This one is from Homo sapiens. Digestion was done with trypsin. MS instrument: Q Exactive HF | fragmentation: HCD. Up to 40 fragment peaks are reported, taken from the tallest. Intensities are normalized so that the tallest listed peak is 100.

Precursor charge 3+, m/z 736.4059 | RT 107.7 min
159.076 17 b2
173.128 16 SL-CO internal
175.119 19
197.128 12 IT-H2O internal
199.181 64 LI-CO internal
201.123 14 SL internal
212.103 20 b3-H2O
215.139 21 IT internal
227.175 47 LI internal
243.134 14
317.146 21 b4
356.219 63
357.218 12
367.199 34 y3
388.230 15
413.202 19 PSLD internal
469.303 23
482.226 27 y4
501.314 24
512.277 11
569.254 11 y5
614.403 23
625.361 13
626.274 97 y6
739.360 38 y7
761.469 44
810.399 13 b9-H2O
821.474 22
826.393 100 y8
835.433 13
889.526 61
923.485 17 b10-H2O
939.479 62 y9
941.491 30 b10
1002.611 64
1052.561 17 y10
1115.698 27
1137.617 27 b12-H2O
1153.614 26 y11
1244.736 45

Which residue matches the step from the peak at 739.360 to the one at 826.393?
The difference is 87.033, which corresponds to serine (S), residue mass 87.032.

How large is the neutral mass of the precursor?
Evaluating 3 × (m/z − 1.00728) gives 2206.196 Da.

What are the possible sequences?
1. ASASPSLDVLITLLSLGSN(+0.98)GYK [90%]